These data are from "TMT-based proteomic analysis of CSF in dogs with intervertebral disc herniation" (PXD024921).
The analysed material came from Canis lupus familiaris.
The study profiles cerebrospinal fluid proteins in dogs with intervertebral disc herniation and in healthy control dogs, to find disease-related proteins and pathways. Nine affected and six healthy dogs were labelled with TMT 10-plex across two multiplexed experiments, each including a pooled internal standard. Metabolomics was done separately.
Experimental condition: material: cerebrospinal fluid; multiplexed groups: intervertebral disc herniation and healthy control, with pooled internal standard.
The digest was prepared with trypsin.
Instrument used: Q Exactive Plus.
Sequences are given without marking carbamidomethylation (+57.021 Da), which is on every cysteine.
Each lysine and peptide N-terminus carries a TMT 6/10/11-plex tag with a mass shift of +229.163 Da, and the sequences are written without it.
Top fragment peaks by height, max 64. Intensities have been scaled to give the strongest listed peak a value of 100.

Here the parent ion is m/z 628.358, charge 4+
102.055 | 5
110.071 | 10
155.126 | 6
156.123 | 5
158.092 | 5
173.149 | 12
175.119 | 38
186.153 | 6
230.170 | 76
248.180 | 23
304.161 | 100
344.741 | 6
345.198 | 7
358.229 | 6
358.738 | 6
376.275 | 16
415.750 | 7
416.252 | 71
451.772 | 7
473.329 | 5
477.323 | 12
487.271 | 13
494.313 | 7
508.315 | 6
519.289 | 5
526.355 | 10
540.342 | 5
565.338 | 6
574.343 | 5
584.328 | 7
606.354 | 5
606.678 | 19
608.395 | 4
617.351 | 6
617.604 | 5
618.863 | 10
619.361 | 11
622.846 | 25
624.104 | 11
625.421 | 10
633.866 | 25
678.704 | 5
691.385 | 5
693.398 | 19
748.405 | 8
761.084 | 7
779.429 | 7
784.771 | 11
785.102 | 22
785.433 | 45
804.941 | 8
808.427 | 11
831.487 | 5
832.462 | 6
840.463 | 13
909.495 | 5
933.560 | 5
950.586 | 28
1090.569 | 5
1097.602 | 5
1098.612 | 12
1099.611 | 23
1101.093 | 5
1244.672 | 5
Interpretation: KEDALNDTKDSETK (99%)
Mods: only the fixed ones; Chemical formula: C96[13C]16H188N22[15N]4O37; Calculated monoisotopic mass: 2509.4047 Da; Explained intensity: 41%; Cleavages seen: 10 of 13; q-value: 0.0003; Taxon: Canis lupus; Stretches of unproven order: K1-E2, T8-K9, S11-E12
Annotated peaks:
230.170 → cleaved tag
416.252 → b3(2+)
622.846 → b7(2+)
633.866 → y7(2+)
693.398 → y4
606.678 → b10(3+)
376.275 → y1
840.463 → y11(2+)
477.323 → y2
624.104 → precursor-NH3(4+)
808.427 → y5
804.941 → y10(2+)
748.405 → y9(2+)
451.772 → b4(2+)
508.315 → b5(2+)
358.738 → b2(2+)
565.338 → b6(2+)
831.487 → b3
678.704 → b12(3+)
1244.672 → b7
691.385 → y8(2+)
574.343 → y6-H2O(2+)
102.055 → immonium E